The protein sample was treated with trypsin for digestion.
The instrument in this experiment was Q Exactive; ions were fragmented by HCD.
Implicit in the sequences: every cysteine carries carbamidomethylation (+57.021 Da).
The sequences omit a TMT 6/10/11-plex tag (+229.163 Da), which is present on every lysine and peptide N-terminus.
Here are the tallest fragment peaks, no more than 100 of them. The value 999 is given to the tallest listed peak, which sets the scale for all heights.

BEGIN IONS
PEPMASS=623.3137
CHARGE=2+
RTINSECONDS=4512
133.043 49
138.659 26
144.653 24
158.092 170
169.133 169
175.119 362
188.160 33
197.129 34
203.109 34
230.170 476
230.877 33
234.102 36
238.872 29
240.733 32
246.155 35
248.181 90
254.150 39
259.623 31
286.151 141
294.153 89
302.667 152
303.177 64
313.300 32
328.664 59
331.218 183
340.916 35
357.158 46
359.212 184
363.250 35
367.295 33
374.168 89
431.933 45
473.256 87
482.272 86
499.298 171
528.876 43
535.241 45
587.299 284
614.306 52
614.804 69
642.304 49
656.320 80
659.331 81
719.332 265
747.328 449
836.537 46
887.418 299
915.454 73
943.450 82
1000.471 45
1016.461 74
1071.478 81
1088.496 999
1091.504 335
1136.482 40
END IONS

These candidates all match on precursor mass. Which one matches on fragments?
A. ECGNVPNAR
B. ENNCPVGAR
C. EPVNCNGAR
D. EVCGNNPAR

B - ENNCPVGAR. Ion types: b and y; matched: 5 for A, 12 for B, 7 for C and 6 for D.

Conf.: very high, 99%
Annotation:
175.119: y1 +R
246.155: y2 +A
303.177: y3 +G
499.298: y5 +PV
659.331: y6 +C
887.418: y8 +NN
359.212: b1 +E
473.256: b2 +N
587.299: b3 +N
747.328: b4 +C
943.450: b6 +PV
1000.471: b7 +G
158.092: y1-17
286.151: y3-17
482.272: y5-17
642.304: y6-17
331.218: a1
719.332: a4
915.454: a6
614.306: p-18^2+
614.804: p-17^2+
169.133: internal PV-28
197.129: internal PV
254.150: internal PVG
357.158: internal CPV
133.043: imm(C(cam))
230.170: whole tag